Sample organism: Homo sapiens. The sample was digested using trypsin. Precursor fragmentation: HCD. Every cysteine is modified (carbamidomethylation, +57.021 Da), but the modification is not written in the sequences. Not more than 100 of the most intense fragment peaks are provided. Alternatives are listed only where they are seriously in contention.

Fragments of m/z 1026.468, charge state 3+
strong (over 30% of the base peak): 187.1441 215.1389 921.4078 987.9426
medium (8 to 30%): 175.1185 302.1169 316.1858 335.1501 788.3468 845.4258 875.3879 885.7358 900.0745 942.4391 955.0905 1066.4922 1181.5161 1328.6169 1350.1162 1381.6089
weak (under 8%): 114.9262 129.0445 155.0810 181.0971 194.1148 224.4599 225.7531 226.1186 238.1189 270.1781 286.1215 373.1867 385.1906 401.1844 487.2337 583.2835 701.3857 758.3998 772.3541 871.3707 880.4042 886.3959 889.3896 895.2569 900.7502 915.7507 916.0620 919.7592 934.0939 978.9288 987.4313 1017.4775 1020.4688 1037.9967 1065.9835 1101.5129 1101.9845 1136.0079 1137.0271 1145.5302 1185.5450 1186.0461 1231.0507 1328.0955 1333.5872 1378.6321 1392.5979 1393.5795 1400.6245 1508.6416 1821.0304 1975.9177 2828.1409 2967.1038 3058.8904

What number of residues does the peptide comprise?
A total of 30 residues.

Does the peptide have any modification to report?
Yes; oxidation on M6.

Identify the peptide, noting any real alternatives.
TITPGM[+15.9949]VCAGVPQGGKDSCQGDSGGPLVCR
Estimated probability: 99%

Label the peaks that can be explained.
155.0810  internal-PG
175.1185  y1
187.1441  a2
215.1389  b2
226.1186  internal-PQ
302.1169  internal-PGM[+15.9949]
316.1858  b3
335.1501  y2
401.1844  internal-PGM[+15.9949]V
583.2835  internal-PQGGKD
701.3857  y6
758.3998  y7
845.4258  y8
875.3879  y17^2+
921.4078  y27^3+
942.4391  y9-18
955.0905  y28^3+
978.9288  y19-18^2+
987.9426  y19^2+
1017.4775  y10
1020.4688  precursor-18^3+
1065.9835  y21^2+
1101.5129  y22^2+
1145.5302  y11
1181.5161  y23^2+
1231.0507  y24^2+
1328.6169  b13
1381.6089  y27^2+
1392.5979  y13